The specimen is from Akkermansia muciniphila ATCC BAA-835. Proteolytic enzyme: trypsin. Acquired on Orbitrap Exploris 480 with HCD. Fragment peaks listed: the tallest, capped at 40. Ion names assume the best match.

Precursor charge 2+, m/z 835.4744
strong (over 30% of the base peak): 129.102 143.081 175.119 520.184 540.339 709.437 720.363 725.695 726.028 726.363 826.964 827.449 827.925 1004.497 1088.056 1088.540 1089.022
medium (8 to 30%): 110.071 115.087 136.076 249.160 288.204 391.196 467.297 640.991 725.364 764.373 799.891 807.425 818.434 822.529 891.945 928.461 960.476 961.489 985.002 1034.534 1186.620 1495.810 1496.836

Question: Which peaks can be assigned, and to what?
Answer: 175.119 = y1 +R, 288.204 = y2 +I, 709.437 = y6, 822.529 = y7 +I, 540.339 = y9 2+ +TR, 391.196 = b3 +YIN, 1186.620 = b10, 467.297 = y4-NH3, 249.160 = a2, 826.964 = precursor-NH3 2+, 136.076 = Imm-Y

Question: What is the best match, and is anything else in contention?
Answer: YINAETRIPQPVIR (almost certain, 99%)

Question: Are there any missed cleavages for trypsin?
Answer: missed=1; after R7.